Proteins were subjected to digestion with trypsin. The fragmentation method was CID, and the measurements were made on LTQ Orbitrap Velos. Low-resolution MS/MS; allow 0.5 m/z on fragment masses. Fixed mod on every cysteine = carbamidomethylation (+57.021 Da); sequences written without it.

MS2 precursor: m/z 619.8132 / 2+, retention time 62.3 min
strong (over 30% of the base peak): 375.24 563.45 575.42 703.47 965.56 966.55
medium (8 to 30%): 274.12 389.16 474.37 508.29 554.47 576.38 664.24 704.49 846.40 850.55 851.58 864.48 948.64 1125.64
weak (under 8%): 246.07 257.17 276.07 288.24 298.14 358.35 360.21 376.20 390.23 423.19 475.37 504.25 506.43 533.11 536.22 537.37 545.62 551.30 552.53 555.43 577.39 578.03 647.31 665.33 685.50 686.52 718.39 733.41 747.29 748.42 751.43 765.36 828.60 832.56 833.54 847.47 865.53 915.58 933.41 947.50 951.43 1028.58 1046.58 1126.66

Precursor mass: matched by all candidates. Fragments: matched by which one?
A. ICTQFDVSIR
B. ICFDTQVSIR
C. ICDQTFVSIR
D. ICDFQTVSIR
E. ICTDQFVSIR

D fits best.

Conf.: 99%
Identified fragments: 257.17 b2-NH3, 274.12 b2, 288.24 y2, 375.24 y3, 376.20 y3 13C, 389.16 b3, 390.23 b3 13C, 474.37 y4, 475.37 y4 13C, 508.29 a4, 536.22 b4, 537.37 b4 13C, 554.47 y9-H2O^2, 563.45 y9^2, 575.42 y5, 576.38 y5 13C, 647.31 b5-NH3, 664.24 b5, 665.33 b5 13C, 685.50 y6-H2O, 703.47 y6, 704.49 y6 13C, 747.29 b6-H2O, 765.36 b6, 832.56 y7-H2O, 846.40 b7-H2O, 850.55 y7, 851.58 y7 13C, 864.48 b7, 865.53 b7 13C, 933.41 b8-H2O, 947.50 y8-H2O, 951.43 b8, 965.56 y8, 966.55 y8 13C, 1046.58 b9-H2O, 1125.64 y9, 1126.66 y9 13C